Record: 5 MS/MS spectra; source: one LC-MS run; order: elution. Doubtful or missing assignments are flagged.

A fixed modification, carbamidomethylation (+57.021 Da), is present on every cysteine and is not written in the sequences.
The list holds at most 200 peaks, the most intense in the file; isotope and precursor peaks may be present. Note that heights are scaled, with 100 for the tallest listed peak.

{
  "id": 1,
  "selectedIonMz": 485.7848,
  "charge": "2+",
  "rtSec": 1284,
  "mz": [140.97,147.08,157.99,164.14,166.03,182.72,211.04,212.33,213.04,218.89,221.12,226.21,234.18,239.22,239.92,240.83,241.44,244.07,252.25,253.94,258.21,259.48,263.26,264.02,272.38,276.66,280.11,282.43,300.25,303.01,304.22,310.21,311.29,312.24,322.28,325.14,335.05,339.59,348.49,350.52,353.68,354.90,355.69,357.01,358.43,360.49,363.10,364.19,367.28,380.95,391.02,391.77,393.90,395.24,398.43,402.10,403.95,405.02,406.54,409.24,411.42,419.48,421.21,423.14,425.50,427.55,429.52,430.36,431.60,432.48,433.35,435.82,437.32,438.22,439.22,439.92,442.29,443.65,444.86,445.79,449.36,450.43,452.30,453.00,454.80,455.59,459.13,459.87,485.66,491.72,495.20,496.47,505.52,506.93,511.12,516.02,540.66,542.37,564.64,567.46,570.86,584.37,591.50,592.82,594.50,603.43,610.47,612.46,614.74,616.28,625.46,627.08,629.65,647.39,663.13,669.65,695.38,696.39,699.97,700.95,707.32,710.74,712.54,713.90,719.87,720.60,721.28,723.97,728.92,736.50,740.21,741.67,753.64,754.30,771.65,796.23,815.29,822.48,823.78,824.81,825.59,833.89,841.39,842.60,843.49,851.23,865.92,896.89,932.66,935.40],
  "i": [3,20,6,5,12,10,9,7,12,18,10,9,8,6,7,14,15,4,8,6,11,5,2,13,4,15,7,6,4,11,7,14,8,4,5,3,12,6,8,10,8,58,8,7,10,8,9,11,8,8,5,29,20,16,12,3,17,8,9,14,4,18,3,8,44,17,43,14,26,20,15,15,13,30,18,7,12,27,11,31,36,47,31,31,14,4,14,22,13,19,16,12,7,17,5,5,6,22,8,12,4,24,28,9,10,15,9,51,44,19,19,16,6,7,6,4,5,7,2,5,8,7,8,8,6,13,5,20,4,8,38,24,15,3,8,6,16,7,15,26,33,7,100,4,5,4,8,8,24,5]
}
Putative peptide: unassigned

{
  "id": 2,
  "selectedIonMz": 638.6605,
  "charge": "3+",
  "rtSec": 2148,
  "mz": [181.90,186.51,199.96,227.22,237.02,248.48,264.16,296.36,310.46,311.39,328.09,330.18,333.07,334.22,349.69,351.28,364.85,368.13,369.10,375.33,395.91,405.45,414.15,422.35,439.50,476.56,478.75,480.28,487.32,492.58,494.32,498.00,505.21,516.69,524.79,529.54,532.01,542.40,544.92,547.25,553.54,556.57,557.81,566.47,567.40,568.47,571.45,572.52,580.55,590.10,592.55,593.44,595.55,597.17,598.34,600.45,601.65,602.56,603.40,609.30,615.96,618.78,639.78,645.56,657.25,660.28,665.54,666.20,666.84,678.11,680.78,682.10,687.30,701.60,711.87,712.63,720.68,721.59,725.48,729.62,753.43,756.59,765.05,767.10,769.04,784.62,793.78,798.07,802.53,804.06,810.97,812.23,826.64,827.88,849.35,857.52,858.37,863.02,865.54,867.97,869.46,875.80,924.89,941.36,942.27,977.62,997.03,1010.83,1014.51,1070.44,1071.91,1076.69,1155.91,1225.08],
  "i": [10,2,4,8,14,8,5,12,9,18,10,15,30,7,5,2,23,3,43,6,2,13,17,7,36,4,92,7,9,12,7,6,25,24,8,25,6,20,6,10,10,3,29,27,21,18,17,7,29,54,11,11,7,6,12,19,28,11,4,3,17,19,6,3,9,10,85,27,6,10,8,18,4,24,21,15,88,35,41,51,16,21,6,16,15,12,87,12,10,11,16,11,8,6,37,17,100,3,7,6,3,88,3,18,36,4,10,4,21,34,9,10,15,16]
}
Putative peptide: QAEGAQSTADEKRPLGQK [0.95]
PTMs: none
Calculated mass: 1912.9603 Da
Bond coverage: 11 of 17
Protein match: Phosphatidylinositol-4-phosphate 5-kinase type 1 gamma (PIP5K1C, A0A3Q1MBL1)
Protein's organism: Bos taurus
Ion assignments: 199.96 b2, 349.69 y6^2, 368.13 b4-H2O, 369.10 b4-NH3, 480.28 b10^2, 529.54 y15^3, 542.40 y5, 544.92 b11^2, 571.45 y10^2, 665.54 y12^2, 729.62 y13^2, 765.05 y14^2, 793.78 y15^2, 826.64 y7, 858.37 y16^2, 1070.44 y9

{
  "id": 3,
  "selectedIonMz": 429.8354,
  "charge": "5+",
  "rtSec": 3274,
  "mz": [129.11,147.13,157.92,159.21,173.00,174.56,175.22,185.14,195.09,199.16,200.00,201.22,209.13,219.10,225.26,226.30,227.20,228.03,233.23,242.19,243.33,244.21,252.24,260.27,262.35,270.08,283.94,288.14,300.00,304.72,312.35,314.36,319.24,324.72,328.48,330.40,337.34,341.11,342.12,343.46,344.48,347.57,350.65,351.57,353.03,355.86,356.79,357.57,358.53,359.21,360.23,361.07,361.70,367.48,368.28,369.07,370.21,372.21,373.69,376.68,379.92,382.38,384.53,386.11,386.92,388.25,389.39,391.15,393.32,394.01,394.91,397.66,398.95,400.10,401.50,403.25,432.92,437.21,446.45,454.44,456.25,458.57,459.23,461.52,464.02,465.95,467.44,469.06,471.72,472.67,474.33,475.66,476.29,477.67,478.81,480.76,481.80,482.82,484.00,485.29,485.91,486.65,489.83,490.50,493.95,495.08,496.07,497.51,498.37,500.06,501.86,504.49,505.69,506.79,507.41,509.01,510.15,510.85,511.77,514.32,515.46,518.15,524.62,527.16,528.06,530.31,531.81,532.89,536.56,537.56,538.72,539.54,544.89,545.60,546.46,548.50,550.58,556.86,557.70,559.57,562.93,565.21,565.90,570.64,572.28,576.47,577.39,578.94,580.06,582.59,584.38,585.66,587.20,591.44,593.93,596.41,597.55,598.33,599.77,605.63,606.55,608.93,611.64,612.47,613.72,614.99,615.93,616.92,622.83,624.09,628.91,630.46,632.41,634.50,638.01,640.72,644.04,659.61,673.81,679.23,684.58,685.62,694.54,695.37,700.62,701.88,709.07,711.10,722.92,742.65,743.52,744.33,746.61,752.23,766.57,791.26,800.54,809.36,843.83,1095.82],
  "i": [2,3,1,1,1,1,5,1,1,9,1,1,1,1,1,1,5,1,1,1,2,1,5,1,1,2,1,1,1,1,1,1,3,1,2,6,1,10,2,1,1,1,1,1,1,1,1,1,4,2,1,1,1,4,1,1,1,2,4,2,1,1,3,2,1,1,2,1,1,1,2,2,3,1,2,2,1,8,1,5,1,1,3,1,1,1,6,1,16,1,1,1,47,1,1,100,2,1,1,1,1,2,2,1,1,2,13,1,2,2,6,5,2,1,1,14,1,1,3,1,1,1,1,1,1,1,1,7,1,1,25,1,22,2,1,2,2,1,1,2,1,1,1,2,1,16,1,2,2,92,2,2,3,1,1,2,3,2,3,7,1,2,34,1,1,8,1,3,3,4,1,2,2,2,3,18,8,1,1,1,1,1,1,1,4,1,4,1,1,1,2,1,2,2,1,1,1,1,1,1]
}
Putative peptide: no reliable match

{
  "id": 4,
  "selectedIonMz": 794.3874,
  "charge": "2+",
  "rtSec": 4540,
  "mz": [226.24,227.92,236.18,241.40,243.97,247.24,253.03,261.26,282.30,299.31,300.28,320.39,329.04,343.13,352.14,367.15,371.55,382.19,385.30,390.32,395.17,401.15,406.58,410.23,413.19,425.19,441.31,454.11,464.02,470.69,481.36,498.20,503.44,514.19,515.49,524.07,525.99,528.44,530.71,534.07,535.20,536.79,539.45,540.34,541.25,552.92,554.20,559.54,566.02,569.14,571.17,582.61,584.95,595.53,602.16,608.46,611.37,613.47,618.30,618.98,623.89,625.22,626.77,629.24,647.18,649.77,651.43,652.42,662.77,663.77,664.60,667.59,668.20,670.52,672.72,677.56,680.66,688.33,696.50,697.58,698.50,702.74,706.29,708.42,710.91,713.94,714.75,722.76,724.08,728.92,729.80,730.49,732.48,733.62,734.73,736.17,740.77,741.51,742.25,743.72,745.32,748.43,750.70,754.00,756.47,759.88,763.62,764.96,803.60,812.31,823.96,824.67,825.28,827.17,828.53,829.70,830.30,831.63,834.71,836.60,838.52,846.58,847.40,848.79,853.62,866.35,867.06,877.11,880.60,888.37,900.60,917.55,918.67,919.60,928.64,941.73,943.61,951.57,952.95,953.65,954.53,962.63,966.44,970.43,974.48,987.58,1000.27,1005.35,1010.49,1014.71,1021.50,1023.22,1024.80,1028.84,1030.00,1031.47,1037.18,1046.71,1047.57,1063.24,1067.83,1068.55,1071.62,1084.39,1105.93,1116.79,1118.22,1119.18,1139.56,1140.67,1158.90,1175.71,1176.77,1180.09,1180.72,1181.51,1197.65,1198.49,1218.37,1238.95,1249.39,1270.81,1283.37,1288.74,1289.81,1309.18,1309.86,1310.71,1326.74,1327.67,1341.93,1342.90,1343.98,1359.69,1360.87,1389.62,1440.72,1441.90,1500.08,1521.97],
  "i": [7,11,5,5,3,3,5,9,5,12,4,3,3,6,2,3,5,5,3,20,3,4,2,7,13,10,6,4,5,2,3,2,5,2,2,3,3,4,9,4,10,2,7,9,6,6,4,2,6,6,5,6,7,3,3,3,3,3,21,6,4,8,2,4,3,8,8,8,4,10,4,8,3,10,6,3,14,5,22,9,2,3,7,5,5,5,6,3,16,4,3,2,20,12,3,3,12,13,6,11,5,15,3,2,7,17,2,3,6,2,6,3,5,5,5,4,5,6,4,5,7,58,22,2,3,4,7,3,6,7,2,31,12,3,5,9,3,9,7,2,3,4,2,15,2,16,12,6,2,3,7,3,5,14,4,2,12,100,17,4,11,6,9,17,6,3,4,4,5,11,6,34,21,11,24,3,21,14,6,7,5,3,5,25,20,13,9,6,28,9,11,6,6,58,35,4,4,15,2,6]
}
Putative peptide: none found

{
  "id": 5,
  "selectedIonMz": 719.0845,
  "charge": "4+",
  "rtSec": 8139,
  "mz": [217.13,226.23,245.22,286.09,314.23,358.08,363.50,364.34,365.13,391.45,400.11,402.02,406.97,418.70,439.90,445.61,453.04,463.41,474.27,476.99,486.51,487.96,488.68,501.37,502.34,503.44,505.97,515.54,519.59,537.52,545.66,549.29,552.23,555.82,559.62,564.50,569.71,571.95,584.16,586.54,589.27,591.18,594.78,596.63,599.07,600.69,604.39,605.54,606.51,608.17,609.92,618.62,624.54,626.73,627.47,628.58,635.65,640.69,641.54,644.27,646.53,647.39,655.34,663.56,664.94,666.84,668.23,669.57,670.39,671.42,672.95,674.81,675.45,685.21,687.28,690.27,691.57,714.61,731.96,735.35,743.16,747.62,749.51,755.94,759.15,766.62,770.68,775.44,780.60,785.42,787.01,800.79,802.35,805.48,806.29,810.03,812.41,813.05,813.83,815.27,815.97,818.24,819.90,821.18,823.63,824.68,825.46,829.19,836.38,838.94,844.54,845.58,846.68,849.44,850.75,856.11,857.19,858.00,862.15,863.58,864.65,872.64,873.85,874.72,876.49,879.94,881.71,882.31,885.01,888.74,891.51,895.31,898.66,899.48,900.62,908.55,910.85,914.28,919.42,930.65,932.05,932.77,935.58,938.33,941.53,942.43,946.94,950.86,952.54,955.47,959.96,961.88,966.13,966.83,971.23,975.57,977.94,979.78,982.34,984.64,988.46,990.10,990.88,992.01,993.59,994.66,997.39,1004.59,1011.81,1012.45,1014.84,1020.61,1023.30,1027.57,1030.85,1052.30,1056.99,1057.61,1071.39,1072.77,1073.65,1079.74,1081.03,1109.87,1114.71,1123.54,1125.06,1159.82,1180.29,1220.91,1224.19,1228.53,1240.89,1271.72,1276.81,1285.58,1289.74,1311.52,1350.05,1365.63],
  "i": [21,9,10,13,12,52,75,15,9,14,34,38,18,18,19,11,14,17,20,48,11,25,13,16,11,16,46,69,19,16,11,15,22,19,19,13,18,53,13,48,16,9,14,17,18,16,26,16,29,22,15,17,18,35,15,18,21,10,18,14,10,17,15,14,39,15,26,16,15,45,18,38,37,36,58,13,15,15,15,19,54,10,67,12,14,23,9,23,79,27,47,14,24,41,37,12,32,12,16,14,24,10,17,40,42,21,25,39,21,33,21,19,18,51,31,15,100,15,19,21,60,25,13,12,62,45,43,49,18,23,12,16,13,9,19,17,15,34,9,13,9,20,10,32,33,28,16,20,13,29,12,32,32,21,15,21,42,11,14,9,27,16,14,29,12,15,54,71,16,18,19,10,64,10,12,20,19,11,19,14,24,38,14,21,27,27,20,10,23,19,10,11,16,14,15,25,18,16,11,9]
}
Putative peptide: not identified

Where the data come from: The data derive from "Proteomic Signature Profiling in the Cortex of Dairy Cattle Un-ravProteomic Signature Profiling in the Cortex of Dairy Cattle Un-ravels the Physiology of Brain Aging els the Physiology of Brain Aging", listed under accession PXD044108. The specimen is from Bos taurus. Sample conditions: material: brain cortex; health: healthy; treatment: adult (7-12 years). The proteins were cleaved with trypsin. Note that the data were acquired on LTQ Orbitrap with CID fragmentation. Fragment m/z values are accurate only to about 0.5.